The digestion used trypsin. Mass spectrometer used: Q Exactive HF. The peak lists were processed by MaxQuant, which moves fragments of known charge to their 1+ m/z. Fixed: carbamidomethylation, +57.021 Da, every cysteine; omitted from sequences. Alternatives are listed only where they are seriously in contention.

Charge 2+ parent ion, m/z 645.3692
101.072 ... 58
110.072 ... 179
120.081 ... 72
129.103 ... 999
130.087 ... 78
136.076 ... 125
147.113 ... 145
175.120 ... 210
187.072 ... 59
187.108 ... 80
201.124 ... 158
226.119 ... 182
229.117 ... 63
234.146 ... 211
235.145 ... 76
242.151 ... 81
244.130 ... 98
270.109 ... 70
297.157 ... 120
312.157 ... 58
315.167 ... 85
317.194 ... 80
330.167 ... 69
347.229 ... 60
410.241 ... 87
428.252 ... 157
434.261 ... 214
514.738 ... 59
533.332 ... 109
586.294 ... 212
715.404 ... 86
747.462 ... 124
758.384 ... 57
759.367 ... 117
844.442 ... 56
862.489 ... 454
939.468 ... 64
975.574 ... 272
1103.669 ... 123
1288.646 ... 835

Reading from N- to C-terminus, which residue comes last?
Lysine [K].

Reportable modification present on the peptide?
No, there is none to report.

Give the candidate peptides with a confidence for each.
1. ADKIDTIVSLSK - 0.99

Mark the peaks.
147.113 → y1
234.146 → y2
347.229 → y3
434.261 → y4
533.332 → y5
747.462 → y7
862.489 → y8
975.574 → y9
1103.669 → y10
187.072 → b2
315.167 → b3
428.252 → b4
129.103 → y1-H2O
130.087 → y1-NH3
297.157 → b3-H2O
410.241 → b4-H2O
312.157 → IDT-H2O internal
330.167 → IDT internal

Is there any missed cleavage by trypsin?
Count: 1. Location: after K3.

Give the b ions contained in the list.
b2, b3 and b4.

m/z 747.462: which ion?
The signal at m/z 747.462 corresponds to y7, namely the last 7 residues (TIVSLSK), charge 1+.

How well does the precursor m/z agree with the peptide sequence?
We calculate m/z 645.3692, so the error is 0.0 ppm.